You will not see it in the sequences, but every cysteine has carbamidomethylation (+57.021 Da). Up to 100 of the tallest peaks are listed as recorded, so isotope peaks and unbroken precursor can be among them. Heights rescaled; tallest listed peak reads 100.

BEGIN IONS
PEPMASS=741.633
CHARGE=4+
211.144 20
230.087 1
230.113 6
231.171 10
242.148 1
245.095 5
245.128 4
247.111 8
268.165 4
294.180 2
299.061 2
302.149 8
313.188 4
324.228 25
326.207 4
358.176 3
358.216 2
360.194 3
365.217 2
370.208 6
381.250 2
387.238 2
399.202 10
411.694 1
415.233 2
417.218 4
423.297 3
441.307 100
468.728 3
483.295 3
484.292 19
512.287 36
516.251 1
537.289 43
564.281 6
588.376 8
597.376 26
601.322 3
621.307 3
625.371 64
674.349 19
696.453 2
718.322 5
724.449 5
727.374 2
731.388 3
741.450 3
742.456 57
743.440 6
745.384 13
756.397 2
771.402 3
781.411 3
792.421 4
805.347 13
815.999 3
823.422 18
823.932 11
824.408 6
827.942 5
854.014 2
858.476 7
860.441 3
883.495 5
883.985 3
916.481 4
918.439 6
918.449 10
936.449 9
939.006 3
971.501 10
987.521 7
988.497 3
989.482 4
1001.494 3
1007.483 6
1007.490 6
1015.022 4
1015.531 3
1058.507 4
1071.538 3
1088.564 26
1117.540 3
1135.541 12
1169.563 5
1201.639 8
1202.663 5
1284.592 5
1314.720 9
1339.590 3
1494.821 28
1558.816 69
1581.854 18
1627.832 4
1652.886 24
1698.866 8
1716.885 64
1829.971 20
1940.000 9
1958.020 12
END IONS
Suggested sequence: VM[+15.9949]LGFGNSLAQIASPM[+15.9949]LLTELAHPQHR - confident, 99%
Chemical formula: C130H211N37O38S2; Calculated monoisotopic mass: 2962.5157 Da; Backbone bonds with an ion: 20 of 26; Source protein: Major facilitator superfamily (MFS) profile domain-containing protein (SMACR_08038, A0A8S8ZRH2)
Annotated peaks:
ion	m/z
y4	537.289
y5	674.349
y6	745.384
y7	858.476
y8	987.521
y9	1088.564
y10	1201.639
y10^2+	601.322
y11	1314.720
y12^2+	731.388
y13	1558.816
y14^2+	823.422
y15	1716.885
y16	1829.971
y17	1958.020
y18^2+	1015.022
b2	247.111
b3	360.194
b4	417.218
b5	564.281
b6	621.307
y9-NH3	1071.538
y13-CH4SO	1494.821
y13-NH3^2+	771.402
y14-CH4SO	1581.854
y14-H2O	1627.832
y15-CH4SO	1652.886
y15-H2O	1698.866
y17-H2O	1940.000
b4-H2O	399.202
b7-NH3	718.322
b8-NH3	805.347
b9-NH3	918.439
b10-H2O	988.497
b10-NH3	989.482
b11-NH3	1117.540
internal QI	242.148
internal PM[+15.9949]	245.095
internal LAQ	313.188
y18^2+ 13C	1015.531

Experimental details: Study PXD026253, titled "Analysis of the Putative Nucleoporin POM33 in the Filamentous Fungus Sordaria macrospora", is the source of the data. Sample source (organism): Sordaria macrospora. Sample conditions: material: mycelium; medium: biomalt maize medium (BMM), liquid; time: 3 days growth; extract: anti-TagRFP-T pulldown, in-gel tryptic digest. Proteolysis was carried out with trypsin. Measured on Q Exactive HF. The peak lists were processed by MaxQuant, which moves fragments of known charge to their 1+ m/z.